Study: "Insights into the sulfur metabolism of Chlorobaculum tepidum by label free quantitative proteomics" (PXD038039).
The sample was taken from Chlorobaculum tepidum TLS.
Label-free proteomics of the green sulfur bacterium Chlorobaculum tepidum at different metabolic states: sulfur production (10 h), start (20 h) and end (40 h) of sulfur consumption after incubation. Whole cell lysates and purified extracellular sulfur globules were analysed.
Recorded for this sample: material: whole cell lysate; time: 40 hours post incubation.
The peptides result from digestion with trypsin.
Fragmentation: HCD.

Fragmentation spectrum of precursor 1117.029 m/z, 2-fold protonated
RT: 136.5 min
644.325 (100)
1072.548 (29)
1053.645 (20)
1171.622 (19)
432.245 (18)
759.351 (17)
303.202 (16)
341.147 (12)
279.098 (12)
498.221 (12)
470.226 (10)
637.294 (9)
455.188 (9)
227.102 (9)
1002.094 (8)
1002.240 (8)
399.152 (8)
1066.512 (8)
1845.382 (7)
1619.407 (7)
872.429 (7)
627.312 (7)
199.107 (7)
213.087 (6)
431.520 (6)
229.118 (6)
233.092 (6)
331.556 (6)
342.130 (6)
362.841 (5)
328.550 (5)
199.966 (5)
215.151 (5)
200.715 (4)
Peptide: YDLDPENNTVSLLDPDEGVK (very likely)
Monoisotopic mass: 2232.0434 Da | Intensity explained: 70% | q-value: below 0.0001 | Order not shown by the fragments: Y1-D2, L3-T9, S11-L12, P15-D16, G18-K20
Ion assignments: 303.202 = y3 +GVK; 432.245 = y4 +E; 644.325 = y6 +PD; 759.351 = y7 +D; 872.429 = y8 +L; 1072.548 = y10 +SL; 1171.622 = y11 +V; 279.098 = b2 +YD; 199.107 = int PE-CO; 213.087 = int DP; 227.102 = int PE; 229.118 = int DL; 341.147 = int PEN; 342.130 = int DPE; 399.152 = int PDEG; 455.188 = int PENN; 498.221 = int PDEGV